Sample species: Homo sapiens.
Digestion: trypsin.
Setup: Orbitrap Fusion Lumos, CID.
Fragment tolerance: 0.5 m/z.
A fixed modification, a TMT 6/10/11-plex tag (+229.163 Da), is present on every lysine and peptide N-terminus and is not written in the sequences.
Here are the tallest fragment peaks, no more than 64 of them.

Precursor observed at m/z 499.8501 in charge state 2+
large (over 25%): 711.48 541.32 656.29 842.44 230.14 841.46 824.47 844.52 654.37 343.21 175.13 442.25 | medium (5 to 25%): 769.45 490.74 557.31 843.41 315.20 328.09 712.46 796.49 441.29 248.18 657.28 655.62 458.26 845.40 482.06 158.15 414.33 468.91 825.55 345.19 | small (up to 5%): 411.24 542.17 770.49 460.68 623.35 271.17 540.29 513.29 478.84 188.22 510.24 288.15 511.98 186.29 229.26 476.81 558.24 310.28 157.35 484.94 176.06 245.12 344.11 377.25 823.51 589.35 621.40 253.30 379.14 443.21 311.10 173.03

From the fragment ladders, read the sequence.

Neutral precursor mass: 997.686 Da, from m/z 499.8501 at charge 2+.

From a start of water plus a proton (19.018), the y ions read from the C-terminal end:
y1 175.13: +156.11 = R
y2 288.15: +113.02 = L/I
y3 345.19: +57.04 = G
y4 458.26: +113.07 = L/I
y5 557.31: +99.05 = V
y6 656.29: +98.98 = V
Spacing between the final y ion and MH+: 342.40 = L/I with the terminal +229.16

Here is the b series, read from the N-terminus and starting from a proton (1.007):
b1 343.21: +342.20 = L/I with the terminal +229.16
b2 442.25: +99.04 = V
b3 541.32: +99.07 = V
b4 654.37: +113.05 = L/I
b5 711.48: +57.11 = G
b6 824.47: +112.99 = L/I
MH+ less water exceeds the last b ion by 156.21, corresponding to R

Peptide match LVVLGIR; calc. mass 997.685 Da. These steps cannot tell L from I.

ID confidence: almost certain, 99%
Matched peaks: 711.48 b5 | 541.32 b3 | 656.29 y6 | 230.14 y4(2+) | 824.47 b6 | 654.37 b4 | 343.21 b1 | 175.13 y1 | 442.25 b2 | 490.74 precursor-H2O(2+) | 557.31 y5 | 315.20 a1 | 328.09 y3-NH3 | 712.46 b5+i | 796.49 a6 | 441.29 y4-NH3 | 657.28 y6+i | 458.26 y4 | 414.33 a2 | 825.55 b6+i | 345.19 y3 | 542.17 b3+i | 271.17 y2-NH3 | 540.29 y5-NH3 | 513.29 a3 | 288.15 y2 | 558.24 y5+i | 443.21 b2+i